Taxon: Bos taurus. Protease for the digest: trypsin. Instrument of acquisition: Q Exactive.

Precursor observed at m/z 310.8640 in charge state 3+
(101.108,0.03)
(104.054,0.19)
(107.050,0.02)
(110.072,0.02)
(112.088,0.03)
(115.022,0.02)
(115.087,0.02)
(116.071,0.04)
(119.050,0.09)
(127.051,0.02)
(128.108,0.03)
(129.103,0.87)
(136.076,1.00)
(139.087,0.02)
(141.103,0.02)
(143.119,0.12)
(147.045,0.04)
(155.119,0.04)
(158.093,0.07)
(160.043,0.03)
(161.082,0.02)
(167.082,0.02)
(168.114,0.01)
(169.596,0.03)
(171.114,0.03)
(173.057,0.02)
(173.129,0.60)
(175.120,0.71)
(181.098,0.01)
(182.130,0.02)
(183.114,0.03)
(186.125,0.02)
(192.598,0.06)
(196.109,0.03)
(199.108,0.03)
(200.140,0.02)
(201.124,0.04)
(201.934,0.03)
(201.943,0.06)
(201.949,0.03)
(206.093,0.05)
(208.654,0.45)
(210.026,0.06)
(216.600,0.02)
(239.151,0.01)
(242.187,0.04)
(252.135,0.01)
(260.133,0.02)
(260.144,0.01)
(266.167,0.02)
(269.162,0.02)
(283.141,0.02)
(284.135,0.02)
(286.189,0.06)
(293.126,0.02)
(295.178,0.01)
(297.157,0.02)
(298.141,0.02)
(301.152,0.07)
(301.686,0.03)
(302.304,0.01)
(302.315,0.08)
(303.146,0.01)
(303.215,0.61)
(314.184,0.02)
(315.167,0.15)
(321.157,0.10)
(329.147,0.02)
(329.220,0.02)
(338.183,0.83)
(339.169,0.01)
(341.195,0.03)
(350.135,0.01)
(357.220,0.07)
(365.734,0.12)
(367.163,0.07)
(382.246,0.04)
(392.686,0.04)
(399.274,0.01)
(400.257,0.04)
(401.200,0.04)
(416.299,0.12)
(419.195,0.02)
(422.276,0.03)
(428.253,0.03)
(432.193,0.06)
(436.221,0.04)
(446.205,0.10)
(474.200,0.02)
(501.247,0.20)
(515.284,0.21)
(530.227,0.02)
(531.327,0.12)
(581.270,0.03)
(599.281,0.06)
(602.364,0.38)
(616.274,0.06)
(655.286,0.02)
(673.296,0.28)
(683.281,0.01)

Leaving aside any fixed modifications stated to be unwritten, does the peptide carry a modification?
No reportable modification.

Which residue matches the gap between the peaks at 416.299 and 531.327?
For a gap of 115.028, the match is aspartate (D), with residue mass 115.027.

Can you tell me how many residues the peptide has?
A total of 8 residues.

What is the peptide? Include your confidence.
- SLKADLKR 0.99

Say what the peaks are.
101.108 Imm-K, 112.088 Imm-R-NH3, 158.093 y1-NH3, 173.129 a2, 175.120 y1, 183.114 b2-H2O, 200.140 y3-NH3++, 201.124 b2, 208.654 y3++, 266.167 y4++, 286.189 y2-NH3, 301.686 y5++, 303.215 y2, 315.167 internal KAD, 329.220 b3, 357.220 y6-NH3++, 365.734 y6++, 382.246 b4-H2O, 399.274 y3-NH3, 400.257 b4, 416.299 y3, 422.276 y7++, 428.253 internal LKAD, 515.284 b5, 531.327 y4, 602.364 y5

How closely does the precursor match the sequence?
Since the calculated m/z is 310.8625, the error works out to +4.7 ppm.